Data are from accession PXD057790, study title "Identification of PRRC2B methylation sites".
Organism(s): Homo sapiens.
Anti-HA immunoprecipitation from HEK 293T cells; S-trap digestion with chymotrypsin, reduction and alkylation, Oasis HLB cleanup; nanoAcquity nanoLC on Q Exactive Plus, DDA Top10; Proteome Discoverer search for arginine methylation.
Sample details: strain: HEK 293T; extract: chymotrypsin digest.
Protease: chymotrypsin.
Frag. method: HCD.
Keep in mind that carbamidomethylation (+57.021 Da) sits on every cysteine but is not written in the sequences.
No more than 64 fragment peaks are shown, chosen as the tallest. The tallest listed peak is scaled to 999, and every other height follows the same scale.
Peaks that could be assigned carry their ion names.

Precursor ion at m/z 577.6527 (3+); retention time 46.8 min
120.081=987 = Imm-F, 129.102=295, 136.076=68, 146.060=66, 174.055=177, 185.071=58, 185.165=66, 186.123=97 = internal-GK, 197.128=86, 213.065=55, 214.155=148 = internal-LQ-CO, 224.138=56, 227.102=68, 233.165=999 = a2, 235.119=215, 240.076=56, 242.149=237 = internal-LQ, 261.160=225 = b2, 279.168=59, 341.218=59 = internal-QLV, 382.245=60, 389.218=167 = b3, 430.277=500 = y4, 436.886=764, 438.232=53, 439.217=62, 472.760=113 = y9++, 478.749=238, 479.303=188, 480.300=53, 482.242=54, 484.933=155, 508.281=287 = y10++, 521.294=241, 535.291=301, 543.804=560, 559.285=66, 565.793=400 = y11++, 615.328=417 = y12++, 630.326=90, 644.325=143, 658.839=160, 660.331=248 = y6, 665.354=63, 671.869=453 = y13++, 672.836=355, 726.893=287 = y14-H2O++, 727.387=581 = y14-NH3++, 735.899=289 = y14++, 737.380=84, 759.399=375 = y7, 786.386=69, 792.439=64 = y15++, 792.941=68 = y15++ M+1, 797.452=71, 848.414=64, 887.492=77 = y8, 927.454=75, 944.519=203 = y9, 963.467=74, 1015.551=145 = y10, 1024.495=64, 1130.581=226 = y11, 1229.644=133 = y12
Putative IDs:
1. FLQLVDAGKVDDARAL	confident, 99%
PTMs: none | Molecular formula: C77H127N21O24 | Theoretical neutral mass: 1729.9363 Da | Precursor error: -0.0 ppm | Explained intensity: 59% | Residues the ladder does not order: A13-L16